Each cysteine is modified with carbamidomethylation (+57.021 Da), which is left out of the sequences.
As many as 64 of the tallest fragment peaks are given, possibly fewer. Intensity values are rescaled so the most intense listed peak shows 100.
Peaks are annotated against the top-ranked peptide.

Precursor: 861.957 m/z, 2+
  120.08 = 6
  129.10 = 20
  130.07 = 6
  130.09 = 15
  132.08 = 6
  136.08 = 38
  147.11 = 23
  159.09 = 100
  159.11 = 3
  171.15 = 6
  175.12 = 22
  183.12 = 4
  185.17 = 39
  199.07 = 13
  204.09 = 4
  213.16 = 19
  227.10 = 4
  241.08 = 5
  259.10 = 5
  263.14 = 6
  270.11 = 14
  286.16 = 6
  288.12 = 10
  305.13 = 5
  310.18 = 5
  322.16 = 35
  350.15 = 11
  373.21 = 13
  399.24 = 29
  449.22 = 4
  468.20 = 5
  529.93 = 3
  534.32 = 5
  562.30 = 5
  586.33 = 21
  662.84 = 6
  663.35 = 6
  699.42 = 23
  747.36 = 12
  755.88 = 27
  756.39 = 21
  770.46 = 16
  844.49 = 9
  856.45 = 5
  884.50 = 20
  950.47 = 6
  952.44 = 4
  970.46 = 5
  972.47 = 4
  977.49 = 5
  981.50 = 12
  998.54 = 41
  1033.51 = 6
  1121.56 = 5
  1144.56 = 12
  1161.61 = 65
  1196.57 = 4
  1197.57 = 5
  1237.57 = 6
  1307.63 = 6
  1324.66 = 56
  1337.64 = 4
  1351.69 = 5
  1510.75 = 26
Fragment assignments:
147.11	y1
373.21	y3
586.33	y5
699.42	y6
770.46	y7
884.50	y8
998.54	y9
1161.61	y10
662.84	y11^2+
1510.75	y12
755.88	y12^2+
213.16	b2
399.24	b3
562.30	b4
129.10	y1-H2O
130.09	y1-NH3
1307.63	y11-NH3
747.36	y12-NH3^2+
185.17	a2
227.10	int(PE)
286.16	int(VW)
322.16	int(WY-CO)
350.15	int(WY)
136.08	imm. Y
159.09	imm. W
Possible sequences:
1) LVWYYNNALGRPEK (secure)
Backbone bonds with an ion: 10 of 13
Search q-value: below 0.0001

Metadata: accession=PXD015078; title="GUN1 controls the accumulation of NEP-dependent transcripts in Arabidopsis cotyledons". The biological material was derived from Arabidopsis thaliana. Sample details: strain: Col-0; genotype: wild type; material: seedlings (cotyledons); treatment: lincomycin; time: 6 days after sowing; extract: soluble protein fraction. Digestion enzyme: trypsin. Run on Q Exactive.